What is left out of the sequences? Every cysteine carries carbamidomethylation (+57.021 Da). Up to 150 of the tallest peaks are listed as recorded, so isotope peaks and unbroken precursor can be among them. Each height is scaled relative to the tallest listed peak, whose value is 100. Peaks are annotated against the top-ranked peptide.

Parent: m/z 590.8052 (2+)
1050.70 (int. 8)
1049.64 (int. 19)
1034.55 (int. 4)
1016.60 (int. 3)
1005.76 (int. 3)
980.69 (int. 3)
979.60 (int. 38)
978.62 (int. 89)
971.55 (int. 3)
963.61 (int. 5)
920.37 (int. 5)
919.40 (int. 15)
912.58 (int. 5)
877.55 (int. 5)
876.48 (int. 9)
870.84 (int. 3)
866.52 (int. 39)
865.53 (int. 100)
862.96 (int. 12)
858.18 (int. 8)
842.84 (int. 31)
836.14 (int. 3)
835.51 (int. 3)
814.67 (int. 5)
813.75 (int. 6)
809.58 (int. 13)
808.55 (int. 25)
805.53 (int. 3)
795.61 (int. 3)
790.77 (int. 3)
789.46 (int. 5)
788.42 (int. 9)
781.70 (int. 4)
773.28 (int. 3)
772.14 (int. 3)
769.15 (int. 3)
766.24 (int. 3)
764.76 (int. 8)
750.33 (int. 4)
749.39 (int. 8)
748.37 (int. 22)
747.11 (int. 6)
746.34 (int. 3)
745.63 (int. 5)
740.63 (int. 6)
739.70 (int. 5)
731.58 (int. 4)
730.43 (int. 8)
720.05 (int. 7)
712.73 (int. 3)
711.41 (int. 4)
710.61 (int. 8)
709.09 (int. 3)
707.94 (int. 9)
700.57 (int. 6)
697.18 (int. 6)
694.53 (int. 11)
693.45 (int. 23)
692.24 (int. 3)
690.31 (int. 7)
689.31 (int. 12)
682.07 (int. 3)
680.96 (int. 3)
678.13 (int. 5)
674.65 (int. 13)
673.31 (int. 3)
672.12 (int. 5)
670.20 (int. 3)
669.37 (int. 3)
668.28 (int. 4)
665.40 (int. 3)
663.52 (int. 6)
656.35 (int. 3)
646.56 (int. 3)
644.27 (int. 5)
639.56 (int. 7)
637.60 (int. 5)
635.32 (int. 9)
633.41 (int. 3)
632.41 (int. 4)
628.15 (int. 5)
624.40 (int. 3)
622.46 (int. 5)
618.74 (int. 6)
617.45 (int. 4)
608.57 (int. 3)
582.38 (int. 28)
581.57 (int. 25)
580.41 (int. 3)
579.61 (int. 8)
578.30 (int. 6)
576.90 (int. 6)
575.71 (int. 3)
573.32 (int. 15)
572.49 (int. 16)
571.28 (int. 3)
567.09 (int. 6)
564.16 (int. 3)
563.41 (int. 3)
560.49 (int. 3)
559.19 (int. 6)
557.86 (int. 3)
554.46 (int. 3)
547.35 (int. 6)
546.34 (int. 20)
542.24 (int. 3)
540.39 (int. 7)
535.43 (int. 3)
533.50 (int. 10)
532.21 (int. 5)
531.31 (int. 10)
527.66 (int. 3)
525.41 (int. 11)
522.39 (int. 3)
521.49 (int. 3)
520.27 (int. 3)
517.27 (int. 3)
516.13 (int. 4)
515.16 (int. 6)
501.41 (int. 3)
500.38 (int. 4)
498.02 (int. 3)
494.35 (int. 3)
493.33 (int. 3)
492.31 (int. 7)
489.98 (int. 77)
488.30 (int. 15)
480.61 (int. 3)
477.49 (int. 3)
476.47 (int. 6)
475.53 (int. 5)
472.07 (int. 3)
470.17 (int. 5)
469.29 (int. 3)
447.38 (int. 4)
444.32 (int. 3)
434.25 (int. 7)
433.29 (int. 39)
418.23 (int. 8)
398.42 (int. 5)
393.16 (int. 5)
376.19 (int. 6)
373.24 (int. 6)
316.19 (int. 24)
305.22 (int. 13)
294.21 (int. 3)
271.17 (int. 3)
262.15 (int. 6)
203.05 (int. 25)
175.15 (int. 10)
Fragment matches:
865.53  y9
978.62  y10
489.98  y10(2+)
866.52  y9 M+1
433.29  y5
979.60  y10 M+1
808.55  y8
203.05  b2
316.19  b3
693.45  y7
748.37  b7
546.34  y6
1049.64  y11
488.30  b5
305.22  y3
809.58  y8 M+1
525.41  y11(2+)
694.53  y7 M+1
175.15  a2
635.32  b6
876.48  b9
749.39  b7 M+1
730.43  b7-18
1050.70  y11 M+1
434.25  y5 M+1
373.24  b4
376.19  y4
547.35  y6 M+1
877.55  b9 M+1
731.58  b7-18 M+1
1034.55  b11
805.53  b8
Sequence: MALGDFLGASAK, probability 99%
Calculated mass: 1179.5958 Da
Bond coverage: 10 of 11
Protein match: Uncharacterized protein (CHLRE_16g688050v5, A0A2K3CUK8)
Organism: Chlamydomonas reinhardtii
Measured neutral mass: 1179.596 Da
Residues the ladder does not order: S10-A11

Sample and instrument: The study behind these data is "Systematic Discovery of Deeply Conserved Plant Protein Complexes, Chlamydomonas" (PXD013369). Sampled organism(s): Chlamydomonas reinhardtii. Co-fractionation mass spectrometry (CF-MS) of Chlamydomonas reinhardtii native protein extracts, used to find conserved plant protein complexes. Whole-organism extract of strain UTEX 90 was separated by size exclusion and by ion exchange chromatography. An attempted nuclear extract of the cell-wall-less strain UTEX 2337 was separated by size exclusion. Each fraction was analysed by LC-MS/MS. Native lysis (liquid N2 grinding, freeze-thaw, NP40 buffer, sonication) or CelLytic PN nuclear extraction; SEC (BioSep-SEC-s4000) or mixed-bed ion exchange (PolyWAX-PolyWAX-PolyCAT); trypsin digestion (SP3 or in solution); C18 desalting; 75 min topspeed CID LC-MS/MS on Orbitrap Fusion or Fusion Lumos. Recorded for this sample: run type: fraction series; strain: UTEX 2337 (cell wall-less); material: whole cells; extract: nuclear extract (CelLytic PN kit); method: size exclusion fractionation (BioSep-SEC-s4000), Orbitrap Fusion; fraction: 27. The proteins were cleaved with trypsin. Low-resolution MS/MS; allow 0.5 m/z on fragment masses.